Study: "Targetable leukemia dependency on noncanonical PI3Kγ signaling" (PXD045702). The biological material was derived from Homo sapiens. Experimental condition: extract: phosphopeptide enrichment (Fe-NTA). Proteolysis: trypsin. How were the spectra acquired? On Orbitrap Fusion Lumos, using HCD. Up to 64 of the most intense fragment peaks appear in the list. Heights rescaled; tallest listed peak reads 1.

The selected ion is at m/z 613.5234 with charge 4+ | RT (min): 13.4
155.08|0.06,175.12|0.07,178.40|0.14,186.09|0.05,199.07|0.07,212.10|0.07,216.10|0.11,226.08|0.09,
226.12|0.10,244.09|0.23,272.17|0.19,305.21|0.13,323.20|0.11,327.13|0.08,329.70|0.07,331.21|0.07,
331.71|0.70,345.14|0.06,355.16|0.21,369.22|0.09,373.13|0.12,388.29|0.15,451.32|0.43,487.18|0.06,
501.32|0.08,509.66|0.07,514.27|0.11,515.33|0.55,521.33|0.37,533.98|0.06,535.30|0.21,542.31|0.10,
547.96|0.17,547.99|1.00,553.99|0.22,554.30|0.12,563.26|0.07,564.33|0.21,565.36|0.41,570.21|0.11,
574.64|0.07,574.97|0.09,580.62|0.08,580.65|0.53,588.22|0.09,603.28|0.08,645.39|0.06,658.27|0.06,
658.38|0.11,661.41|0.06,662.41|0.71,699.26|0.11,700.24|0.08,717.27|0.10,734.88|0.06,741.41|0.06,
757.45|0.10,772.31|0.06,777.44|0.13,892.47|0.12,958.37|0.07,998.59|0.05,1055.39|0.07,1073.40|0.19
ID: NEENTEPGAESSENADDPNK(+304.21)
Probability correct: 0.99
Molecular formula: C91[13C]7H152N26[15N]2O45
Monoisotopic mass: 2450.0642 Da
Precursor mass error: +0.1 ppm
Matched intensity: 42%
From protein: Matrin-3 (MATR3, P43243)
Species: Homo sapiens
Observed mass: 2450.064 Da
Peak identities: y1 (451.32), y2 (565.36), y3 (662.41), y3 2+ (331.71), y4 (777.44), y5 (892.47), b2 (244.09), b3 (373.13), b4 (487.18), b5 (588.22), b6 (717.27), y3-NH3 (645.39), y3-NH3 2+ (323.20), b2-H2O (226.08), b5-H2O (570.21), b6-H2O (699.26), b6-NH3 (700.24), a2 (216.10), a3 (345.14), PGA internal (226.12), DPN internal (327.13), EPGA internal (355.16), whole tag (305.21)